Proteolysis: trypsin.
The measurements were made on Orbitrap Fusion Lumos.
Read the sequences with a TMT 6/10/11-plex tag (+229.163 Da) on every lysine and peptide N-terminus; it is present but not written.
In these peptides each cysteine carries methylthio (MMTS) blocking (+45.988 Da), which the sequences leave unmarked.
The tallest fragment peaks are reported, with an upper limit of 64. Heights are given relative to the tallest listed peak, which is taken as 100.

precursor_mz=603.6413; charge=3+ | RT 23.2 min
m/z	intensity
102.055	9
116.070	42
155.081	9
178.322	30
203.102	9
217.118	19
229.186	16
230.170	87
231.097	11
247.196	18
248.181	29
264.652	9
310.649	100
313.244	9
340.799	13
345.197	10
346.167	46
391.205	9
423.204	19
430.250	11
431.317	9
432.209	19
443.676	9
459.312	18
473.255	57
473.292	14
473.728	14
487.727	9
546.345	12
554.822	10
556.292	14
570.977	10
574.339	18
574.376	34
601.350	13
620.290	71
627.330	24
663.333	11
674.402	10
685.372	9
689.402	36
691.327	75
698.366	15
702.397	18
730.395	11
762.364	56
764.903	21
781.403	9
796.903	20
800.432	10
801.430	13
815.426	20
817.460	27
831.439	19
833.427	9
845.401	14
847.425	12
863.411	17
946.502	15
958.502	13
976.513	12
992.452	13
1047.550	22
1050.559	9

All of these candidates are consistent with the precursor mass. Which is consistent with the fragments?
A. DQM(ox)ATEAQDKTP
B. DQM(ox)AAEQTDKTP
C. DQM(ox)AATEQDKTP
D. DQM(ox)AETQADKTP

C fits best. Matched b and y ions by option: 12 for A, 12 for B, 16 for C and 10 for D.

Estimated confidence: very strong
Ion assignments: imm(E) 102.06 | y1 116.07 | y2 217.12 | whole tag 230.17 | b1 345.20 | b2 473.26 | b3-CH4SO 556.29 | internal-DKT 574.34 | y3 574.38 | internal-QDK 601.35 | b3 620.29 | b4-CH4SO 627.33 | a4 663.33 | y4 689.40 | b4 691.33 | b5-CH4SO 698.37 | internal-QDKT 702.40 | internal-EQDK 730.40 | b5 762.36 | b10(2+) 796.90 | y5-NH3 800.43 | y5 817.46 | b6-H2O 845.40 | b11(2+) 847.43 | b6 863.41 | y6 946.50 | b7 992.45 | y7 1047.55